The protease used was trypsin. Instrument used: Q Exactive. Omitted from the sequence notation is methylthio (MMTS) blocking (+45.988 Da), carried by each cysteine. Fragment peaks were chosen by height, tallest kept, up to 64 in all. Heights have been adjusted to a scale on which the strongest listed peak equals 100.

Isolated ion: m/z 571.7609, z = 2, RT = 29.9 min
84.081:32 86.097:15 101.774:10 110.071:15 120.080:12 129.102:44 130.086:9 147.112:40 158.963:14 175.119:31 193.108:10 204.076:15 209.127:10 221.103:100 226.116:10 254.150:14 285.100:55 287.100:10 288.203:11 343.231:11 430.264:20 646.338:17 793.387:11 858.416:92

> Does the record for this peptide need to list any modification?
Yes, it bears oxidation on M1.

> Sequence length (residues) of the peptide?
It contains 10 residues.

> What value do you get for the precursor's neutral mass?
1141.507 Da = 2 × (m/z − 1.00728).

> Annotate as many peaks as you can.
mz,ion
147.112,y(1) +K
343.231,y(3) +PV
430.264,y(4) +S
646.338,y(6) +TD
858.416,y(8) +PD
285.100,b(2) +M[+15.9949]H
129.102,y(1)-H2O
130.086,y(1)-NH3
221.103,b(2)-CH4SO
84.081,imm K-NH3
110.071,imm H

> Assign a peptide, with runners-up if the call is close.
* M[+15.9949]HPDTDSPVK | 0.99